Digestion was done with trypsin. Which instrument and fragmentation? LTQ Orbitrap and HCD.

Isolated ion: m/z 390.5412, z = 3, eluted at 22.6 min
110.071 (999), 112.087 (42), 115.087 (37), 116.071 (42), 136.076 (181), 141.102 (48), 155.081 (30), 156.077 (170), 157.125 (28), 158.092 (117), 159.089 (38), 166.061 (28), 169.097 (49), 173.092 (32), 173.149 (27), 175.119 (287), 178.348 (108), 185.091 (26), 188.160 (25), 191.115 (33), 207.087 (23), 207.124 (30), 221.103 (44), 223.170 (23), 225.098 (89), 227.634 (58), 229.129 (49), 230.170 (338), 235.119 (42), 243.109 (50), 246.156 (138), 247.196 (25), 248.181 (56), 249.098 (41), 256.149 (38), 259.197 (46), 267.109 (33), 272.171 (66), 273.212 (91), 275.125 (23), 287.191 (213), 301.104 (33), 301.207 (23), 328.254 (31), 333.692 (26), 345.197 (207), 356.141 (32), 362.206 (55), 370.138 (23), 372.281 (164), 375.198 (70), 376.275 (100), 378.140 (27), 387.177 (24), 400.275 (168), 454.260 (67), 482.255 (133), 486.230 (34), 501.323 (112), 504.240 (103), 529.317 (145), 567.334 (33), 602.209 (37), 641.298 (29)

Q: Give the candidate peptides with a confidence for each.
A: [TMT6plex]-GLEHEEAR
Chance of being right: 0.99
Lower-ranked matches: none close

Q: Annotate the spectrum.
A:
110.071: imm H
230.170: tag ion
175.119: y1
287.191: b1
400.275: b2
372.281: a2
529.317: b3
246.156: y2
158.092: y1-17
501.323: a3
504.240: y4
375.198: y3
229.129: y2-17
259.197: a1
112.087: imm R-17
249.098: int EH-18
486.230: y4-18
267.109: int EH
641.298: y5
333.692: b4^2

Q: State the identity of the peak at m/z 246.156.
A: m/z 246.156 is assigned as y2, that is, the last 2 residues (AR), charge 1+.

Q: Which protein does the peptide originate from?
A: Zinc finger protein with KRAB and SCAN domains 8 (ZKSCAN8, Q15776, Homo sapiens), residues 296 to 303.